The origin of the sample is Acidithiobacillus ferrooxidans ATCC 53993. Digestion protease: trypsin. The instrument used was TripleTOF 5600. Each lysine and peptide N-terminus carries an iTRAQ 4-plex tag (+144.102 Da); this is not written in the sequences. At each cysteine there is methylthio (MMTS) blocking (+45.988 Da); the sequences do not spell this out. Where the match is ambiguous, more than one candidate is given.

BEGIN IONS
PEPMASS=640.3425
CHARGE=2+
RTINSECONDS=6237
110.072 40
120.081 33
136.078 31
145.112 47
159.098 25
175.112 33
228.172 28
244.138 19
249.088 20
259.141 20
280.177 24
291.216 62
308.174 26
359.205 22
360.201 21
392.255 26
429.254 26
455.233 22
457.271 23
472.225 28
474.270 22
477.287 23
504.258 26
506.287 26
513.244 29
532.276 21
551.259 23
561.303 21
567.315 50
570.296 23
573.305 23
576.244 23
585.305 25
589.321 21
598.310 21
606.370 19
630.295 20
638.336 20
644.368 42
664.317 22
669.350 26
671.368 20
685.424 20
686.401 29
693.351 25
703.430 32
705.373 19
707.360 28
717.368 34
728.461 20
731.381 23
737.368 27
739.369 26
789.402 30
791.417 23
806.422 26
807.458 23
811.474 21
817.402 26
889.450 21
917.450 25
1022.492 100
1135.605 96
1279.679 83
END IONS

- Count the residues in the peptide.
  Peptide length = 9 residues.

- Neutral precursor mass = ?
  1278.670 Da, i.e. (m/z − 1.00728) × 2.

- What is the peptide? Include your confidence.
  ISELGFWQR
How sure: 95%

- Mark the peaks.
  - y5, 693.351
- y6, 806.422
- y8, 1022.492
- b3, 474.270
- b5, 644.368
- y3-NH3, 472.225
- y6-NH3, 789.402
- y7-H2O, 917.450
- precursor, 1279.679
- imm(F), 120.081

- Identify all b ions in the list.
  b3 and b5.

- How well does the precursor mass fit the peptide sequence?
  Taking 640.3494 as the calculated m/z, the error equals -10.8 ppm.

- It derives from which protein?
  Thioredoxin (DN052_09305, A0A2W1K273), residues 4 to 12.